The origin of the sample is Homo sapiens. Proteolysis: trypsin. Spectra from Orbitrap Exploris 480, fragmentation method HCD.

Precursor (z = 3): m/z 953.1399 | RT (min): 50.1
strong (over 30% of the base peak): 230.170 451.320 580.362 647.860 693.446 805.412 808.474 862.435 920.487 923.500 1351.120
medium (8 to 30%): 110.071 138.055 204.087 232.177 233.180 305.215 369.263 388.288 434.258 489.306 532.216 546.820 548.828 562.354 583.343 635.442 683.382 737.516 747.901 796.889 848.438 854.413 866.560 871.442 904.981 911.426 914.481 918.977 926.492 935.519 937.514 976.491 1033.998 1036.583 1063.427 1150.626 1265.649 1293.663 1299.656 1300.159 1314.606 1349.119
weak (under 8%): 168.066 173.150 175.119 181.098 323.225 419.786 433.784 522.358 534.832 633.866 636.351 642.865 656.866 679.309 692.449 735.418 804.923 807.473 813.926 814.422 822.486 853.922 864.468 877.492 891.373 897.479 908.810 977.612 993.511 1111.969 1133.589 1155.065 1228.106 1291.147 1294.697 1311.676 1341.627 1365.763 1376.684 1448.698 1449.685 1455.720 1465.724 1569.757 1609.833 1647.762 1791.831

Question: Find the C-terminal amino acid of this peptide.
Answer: It is lysine (K).

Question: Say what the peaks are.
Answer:
y1+	451.320
y2+	580.362
y3+	693.446
y4+	808.474
y5+	923.500
y6+	1036.583
y7+	1150.626
y8+	1265.649
y10+	1465.724
b1+	737.516
b1++	369.263
b2+	866.560
b2++	433.784
b4++	548.828
b8++	796.889
b10++	911.426
y2-H2O+	562.354
y9-H2O+	1376.684
y10-NH3+	1448.698
b5-H3PO4++	583.343
b6-H3PO4++	647.860
b7-H3PO4++	683.382
b8-H3PO4++	747.901
b9-H3PO4+	1609.833
b9-H3PO4++	805.412
b10-H3PO4++	862.435
b11-H3PO4++	918.977
b12-H3PO4++	976.491
b13-H3PO4++	1033.998
b15-H3PO4++	1155.065
parent-H3PO4+++	920.487
whole tag	305.215

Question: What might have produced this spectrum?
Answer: [TMTpro]-K[TMTpro]ETES[Phospho]EAEDNLDDLEK[TMTpro] (confidence 0.98)

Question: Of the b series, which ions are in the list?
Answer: b1, b2, b4, b8 and b10.